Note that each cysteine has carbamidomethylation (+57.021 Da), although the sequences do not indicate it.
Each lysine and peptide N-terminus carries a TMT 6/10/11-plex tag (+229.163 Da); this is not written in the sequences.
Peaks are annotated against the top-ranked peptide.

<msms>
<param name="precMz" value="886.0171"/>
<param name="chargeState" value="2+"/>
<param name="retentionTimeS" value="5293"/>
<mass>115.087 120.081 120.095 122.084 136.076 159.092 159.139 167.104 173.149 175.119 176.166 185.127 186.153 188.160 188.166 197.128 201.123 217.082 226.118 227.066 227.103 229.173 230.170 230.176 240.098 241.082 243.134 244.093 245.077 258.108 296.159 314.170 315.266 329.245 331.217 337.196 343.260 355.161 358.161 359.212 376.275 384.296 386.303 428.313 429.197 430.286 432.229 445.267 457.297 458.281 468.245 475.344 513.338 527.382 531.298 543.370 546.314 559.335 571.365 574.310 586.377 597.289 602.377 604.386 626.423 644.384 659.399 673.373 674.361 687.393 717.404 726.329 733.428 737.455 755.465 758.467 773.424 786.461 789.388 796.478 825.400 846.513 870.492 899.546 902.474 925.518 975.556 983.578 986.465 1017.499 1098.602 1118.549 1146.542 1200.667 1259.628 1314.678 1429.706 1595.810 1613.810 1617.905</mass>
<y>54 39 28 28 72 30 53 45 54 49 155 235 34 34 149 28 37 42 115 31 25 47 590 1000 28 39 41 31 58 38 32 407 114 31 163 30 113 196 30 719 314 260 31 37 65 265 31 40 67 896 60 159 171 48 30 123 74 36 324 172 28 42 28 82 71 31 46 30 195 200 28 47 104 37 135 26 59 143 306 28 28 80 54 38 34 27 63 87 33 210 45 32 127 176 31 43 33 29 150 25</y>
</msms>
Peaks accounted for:
y1 +K: 376.275
y2 +V: 475.344
y3 +E: 604.386
y4 +E: 733.428
y5 +I: 846.513
y6 +E: 975.556
y8 +PQ: 1200.667
b1 +E: 359.212
b2 +V: 458.281
b3 +I: 571.365
b5 +PQ: 796.478
b6 +E: 925.518
y3-H2O: 586.377
a1: 331.217
a2: 430.286
a3: 543.370
PQE internal: 355.161
EEV internal: 358.161
IPQE internal: 468.245
PQEIE internal: 597.289
PQEIEE internal: 726.329
intact tag: 230.170
Hits:
* EVIPQEIEEVK [99%]
Mods: only the fixed ones | Calculated mass: 1770.0181 Da | Precursor mass error: +0.9 ppm | Matched intensity: 40% | Backbone bonds with an ion: 9 of 10 | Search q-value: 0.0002 | Taxon: Homo sapiens | Neutral mass: 1770.020 Da

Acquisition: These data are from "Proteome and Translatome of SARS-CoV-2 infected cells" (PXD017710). Sample origin: Homo sapiens. Conditions of this sample: run type: fraction series; material: cells; fraction: 1. Digestion was done with trypsin. Instrument = Q Exactive HF; fragmentation = HCD.